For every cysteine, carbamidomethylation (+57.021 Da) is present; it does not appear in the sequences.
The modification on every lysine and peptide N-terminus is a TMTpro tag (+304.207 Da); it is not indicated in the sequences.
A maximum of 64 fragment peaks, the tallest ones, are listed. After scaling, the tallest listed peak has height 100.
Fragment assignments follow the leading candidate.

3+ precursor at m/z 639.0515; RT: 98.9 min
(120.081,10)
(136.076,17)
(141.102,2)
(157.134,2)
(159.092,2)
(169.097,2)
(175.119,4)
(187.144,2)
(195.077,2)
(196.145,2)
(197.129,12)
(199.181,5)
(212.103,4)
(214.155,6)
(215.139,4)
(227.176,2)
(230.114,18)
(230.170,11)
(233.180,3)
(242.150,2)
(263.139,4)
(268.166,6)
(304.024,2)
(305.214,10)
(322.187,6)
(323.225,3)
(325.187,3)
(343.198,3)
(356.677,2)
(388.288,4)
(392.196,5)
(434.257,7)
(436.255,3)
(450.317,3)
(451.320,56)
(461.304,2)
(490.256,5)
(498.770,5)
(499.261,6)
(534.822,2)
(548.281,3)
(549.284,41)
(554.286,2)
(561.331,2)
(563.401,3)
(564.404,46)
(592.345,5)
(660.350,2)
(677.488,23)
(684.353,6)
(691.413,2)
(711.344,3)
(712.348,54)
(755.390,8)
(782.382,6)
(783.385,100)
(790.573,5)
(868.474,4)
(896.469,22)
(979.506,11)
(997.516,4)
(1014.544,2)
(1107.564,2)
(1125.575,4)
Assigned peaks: imm Y (136.076) | internal LT-CO (187.144) | internal LT-H2O (197.129) | internal II-CO (199.181) | internal TQ-H2O (212.103) | internal QI-CO (214.155) | internal LT (215.139) | internal II (227.176) | internal TQ (230.114) | internal QI (242.150) | tag ion (305.214) | internal LTQ-H2O (325.187) | internal LTQ (343.198) | b1 (434.257) | y1 (451.320) | b2 (549.284) | y2 (564.404) | y3 (677.488) | a3 (684.353) | b3 (712.348) | a4 (755.390) | b4 (783.385) | y4 (790.573) | a5 (868.474) | b5 (896.469) | b6-H2O (979.506) | b6 (997.516) | b7-H2O (1107.564) | b7 (1125.575)
Top hit: EDYALTQIILK, high
Modifications: only the fixed ones | Formula: C76[13C]14H149N15[15N]4O25 | Calculated monoisotopic mass: 1914.1323 Da | Source protein: Kynurenine formamidase (Afmid, M0RC77) | Species: Rattus norvegicus | Order taken from the database: none

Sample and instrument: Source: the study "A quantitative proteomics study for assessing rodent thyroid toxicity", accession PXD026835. Derived from Rattus norvegicus. Experimental condition: strain: Wistar (RjHan:WI), male; material: liver; fraction: 1. Proteolytic enzyme: trypsin. Spectra from Q Exactive HF, fragmentation method HCD.